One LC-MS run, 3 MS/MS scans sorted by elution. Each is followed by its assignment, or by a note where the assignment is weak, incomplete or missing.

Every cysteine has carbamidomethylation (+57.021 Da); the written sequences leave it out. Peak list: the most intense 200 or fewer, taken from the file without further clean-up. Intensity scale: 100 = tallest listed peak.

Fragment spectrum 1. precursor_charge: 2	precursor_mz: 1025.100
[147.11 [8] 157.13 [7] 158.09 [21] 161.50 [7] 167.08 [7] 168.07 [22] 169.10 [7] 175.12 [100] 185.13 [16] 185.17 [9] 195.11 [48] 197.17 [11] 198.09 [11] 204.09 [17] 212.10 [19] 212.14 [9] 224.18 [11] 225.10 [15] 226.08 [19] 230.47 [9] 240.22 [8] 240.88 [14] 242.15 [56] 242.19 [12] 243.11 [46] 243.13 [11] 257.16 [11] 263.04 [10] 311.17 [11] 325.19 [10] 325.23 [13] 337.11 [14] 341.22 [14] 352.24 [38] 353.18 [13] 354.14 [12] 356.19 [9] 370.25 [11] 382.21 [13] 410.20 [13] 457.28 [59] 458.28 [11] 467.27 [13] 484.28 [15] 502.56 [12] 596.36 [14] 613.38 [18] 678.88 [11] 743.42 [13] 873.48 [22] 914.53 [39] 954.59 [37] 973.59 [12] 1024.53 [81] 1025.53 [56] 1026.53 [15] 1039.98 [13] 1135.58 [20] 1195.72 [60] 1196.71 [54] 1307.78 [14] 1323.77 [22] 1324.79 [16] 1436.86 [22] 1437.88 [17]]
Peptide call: KLQNQLQGAIVIERPNVK at M+1
Assignment confidence: about even, 55%
Alternative assignments: KLQNQ[Deamidated]LQGAIVIERPNVK (less likely, 20%); KLQN[Deamidated]QLQGAIVIERPNVK (less likely, 10%)
Taxon: Homo sapiens | Precursor neutral mass: 2048.185 Da (M+1 peak)
Fragment matches (top candidate): y1+ at 147.11, y4+ at 457.28, y5+ at 613.38, y8+ at 954.59, y11+ at 1195.72, y12+ at 1323.77, y13+ at 1436.86, b2+ at 242.19, b3+ at 370.25, b4+ at 484.28, y5-NH3+ at 596.36, b2-H2O+ at 224.18, b3-H2O+ at 352.24, b4-NH3+ at 467.27, internal GAI at 242.15, internal PNV at 311.17, internal GAIV at 341.22, internal LQN at 356.19, y4+ iso1 at 458.28, y11+ iso1 at 1196.71

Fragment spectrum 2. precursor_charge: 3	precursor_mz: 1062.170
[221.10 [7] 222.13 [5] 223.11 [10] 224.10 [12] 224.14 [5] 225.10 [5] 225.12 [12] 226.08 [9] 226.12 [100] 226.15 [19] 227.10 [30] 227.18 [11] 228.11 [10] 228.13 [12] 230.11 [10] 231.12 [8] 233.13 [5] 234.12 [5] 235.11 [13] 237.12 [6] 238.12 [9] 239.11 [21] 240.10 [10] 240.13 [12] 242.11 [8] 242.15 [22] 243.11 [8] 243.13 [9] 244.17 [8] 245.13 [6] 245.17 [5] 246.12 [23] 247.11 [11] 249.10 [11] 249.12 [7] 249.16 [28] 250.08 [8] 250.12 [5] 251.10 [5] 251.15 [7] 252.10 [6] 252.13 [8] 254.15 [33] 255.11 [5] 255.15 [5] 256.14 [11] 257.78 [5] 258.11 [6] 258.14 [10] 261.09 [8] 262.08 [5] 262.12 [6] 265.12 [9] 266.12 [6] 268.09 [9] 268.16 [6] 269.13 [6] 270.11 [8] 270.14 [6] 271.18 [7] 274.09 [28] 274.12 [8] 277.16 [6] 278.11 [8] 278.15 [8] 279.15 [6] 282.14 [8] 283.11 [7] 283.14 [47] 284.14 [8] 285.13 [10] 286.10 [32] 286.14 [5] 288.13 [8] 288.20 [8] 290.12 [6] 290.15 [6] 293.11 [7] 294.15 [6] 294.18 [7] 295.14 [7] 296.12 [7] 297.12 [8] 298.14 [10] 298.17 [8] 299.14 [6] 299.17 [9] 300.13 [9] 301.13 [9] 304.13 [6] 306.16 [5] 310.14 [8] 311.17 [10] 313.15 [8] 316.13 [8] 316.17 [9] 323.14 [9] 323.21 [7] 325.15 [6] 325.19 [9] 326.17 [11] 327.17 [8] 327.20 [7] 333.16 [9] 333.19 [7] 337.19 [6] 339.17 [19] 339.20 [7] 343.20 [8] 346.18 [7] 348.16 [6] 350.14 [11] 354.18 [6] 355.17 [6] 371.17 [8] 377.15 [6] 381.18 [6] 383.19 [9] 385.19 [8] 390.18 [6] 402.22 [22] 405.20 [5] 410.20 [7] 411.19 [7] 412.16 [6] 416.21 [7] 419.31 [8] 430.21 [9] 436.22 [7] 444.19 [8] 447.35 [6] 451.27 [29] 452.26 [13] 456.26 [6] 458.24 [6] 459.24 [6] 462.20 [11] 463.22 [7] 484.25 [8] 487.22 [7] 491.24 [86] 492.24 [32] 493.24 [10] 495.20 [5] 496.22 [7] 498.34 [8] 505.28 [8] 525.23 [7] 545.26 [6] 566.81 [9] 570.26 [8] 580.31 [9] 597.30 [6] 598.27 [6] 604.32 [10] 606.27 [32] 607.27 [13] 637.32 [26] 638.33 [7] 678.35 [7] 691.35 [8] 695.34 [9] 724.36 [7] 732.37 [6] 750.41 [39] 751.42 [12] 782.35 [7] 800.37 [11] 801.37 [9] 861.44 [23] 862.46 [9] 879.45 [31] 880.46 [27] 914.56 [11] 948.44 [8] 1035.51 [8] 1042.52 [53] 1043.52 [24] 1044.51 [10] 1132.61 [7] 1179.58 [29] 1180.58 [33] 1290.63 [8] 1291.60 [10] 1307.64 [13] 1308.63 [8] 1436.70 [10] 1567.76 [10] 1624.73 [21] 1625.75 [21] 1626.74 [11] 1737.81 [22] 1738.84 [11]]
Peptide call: ESSWPQGFGQLTQLGMEQHYELGEYIR at M+1
Assignment confidence: highly likely, 90%
Taxon: Homo sapiens | Precursor neutral mass: 3183.488 Da (M+1 peak)
Fragment matches: y2+ at 288.20, y3+ at 451.27, y4+ at 580.31, y5+ at 637.32, y6+ at 750.41, y7+ at 879.45, y8+ at 1042.52, y9+ at 1179.58, y10+ at 1307.64, y11+ at 1436.70, y13+ at 1624.73, y14+ at 1737.81, y2-NH3+ at 271.18, y4-NH3++ at 282.14, y7-H2O+ at 861.44, y10-NH3+ at 1290.63, b3-H2O+ at 286.10, internal GFG at 262.12, internal PQG at 283.14, internal GQL at 299.17, internal QLT-H2O at 325.19, internal QGF at 333.16, internal QLT at 343.20, internal GEY at 350.14, internal SWP at 371.17, internal QGFG at 390.18, internal QLGM at 430.21, y5+ iso1 at 638.33, y6+ iso1 at 751.42, y7+ iso1 at 880.46, y8+ iso1 at 1043.52, y9+ iso1 at 1180.58

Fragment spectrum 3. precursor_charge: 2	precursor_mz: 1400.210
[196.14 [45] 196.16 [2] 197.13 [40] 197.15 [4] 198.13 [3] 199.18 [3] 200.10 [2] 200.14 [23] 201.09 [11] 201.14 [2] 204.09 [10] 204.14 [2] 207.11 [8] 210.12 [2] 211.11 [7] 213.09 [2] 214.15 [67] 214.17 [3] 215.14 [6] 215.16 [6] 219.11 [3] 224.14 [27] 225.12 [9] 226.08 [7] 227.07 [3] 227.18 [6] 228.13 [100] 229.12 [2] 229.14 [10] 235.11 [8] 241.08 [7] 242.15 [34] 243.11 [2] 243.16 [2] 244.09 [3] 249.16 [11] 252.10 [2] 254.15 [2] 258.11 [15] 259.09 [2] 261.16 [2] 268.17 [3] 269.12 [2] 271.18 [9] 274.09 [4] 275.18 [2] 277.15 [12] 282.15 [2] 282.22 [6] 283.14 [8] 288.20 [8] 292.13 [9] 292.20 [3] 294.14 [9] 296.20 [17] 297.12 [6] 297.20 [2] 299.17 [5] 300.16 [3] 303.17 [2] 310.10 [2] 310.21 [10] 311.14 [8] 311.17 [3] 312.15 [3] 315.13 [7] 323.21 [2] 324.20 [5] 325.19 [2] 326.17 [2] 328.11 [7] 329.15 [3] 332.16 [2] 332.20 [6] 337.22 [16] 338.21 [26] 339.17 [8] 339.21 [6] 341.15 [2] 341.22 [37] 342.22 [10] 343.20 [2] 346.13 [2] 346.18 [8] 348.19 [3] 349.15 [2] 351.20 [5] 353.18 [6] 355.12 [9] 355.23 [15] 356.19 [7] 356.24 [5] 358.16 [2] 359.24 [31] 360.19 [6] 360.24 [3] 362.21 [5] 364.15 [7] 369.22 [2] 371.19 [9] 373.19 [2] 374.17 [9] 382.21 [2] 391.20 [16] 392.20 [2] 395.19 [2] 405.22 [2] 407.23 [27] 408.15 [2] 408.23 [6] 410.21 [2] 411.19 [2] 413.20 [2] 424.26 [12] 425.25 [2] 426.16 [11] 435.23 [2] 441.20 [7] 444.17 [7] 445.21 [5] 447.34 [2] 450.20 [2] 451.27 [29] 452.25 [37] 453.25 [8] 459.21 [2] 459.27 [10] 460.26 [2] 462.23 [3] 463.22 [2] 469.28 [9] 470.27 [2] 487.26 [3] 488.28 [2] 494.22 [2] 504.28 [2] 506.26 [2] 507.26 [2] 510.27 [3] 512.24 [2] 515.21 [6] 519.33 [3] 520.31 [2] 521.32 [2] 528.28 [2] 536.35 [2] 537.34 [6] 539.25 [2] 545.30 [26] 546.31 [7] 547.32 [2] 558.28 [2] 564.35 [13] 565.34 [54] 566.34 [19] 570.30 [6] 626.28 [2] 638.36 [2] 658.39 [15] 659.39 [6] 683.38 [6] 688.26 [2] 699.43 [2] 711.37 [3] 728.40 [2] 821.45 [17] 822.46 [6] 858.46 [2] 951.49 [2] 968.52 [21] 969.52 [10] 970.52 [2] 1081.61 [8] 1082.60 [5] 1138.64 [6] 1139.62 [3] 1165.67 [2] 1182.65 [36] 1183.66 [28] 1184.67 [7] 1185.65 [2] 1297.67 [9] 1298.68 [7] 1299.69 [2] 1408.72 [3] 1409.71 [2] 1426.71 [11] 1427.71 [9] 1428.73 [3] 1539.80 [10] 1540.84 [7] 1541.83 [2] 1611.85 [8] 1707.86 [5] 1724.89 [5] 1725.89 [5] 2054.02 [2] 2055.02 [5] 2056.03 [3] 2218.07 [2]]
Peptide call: QILNLYAEEN[Deamidated]AIEDTIFYLGEALR
Assignment confidence: about even, 60%
Alternative assignments: QILNLYAEENAIEDTIFYLGEALR at M+1 (about even, 40%)
Taxon: Homo sapiens | Precursor neutral mass: 2798.405 Da
Fragment matches (top candidate): y2+ at 288.20, y3+ at 359.24, y4+ at 488.28, y5+ at 545.30, y6+ at 658.39, y7+ at 821.45, y8+ at 968.52, y9+ at 1081.61, y10+ at 1182.65, y11+ at 1297.67, y12+ at 1426.71, y13+ at 1539.80, y19+ at 2218.07, b2+ at 242.15, b3+ at 355.23, b4+ at 469.28, y2-NH3+ at 271.18, y4-H2O+ at 470.27, y5-NH3+ at 528.28, y8-NH3+ at 951.49, y12-H2O+ at 1408.72, y15-H2O+ at 1707.86, b2-H2O+ at 224.14, b2-NH3+ at 225.12, b3-H2O+ at 337.22, b3-NH3+ at 338.21, b4-H2O+ at 451.27, b4-NH3+ at 452.25, b5-H2O+ at 564.35, b5-NH3+ at 565.34, b6-NH3+ at 728.40, a2+ at 214.15, internal TI-H2O at 197.13, internal IL-CO at 199.18, internal LN-CO at 200.14, internal AE at 201.09, internal YA-CO at 207.11, internal TI at 215.14, internal IL at 227.18, internal LN at 228.13, internal YA at 235.11, internal EE-H2O at 241.08, internal LY-CO at 249.16, internal GEA at 258.11, internal EE at 259.09, internal IF at 261.16, internal LY at 277.15, internal FY-CO at 283.14, internal N[Deamidated]AI at 300.16, internal FY at 311.14, internal ILN at 341.22, internal LYA at 348.19, internal IED at 358.16, internal TIF at 362.21, internal YAE at 364.15, internal LGEA at 371.19, internal NLY at 391.20, internal IEDT at 459.21, internal NLYA at 462.23, internal LNLY at 504.28, internal TI-H2O iso1 at 198.13, internal LN-CO iso1 at 201.14, a2+ iso1 at 215.16, internal LN iso1 at 229.14, b2+ iso1 at 243.16, b3-NH3+ iso1 at 339.21, b3+ iso1 at 356.24, y3+ iso1 at 360.24, internal NLY iso1 at 392.20, b4-NH3+ iso1 at 453.25, y5+ iso1 at 546.31, b5-NH3+ iso1 at 566.34, y6+ iso1 at 659.39, y7+ iso1 at 822.46, y8+ iso1 at 969.52, y8+ iso2 at 970.52, y10+ iso1 at 1183.66, y10+ iso2 at 1184.67, y11+ iso1 at 1298.68, y11+ iso2 at 1299.69, y12-H2O+ iso1 at 1409.71, y12+ iso1 at 1427.71

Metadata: The material is from Homo sapiens. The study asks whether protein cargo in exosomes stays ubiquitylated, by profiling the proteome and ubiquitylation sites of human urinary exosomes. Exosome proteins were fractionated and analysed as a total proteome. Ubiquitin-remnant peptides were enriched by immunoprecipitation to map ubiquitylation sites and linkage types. The sample: material: urinary exosomes. Peptides were generated by digestion with trypsin. The technique used to fragment the peptides was HCD.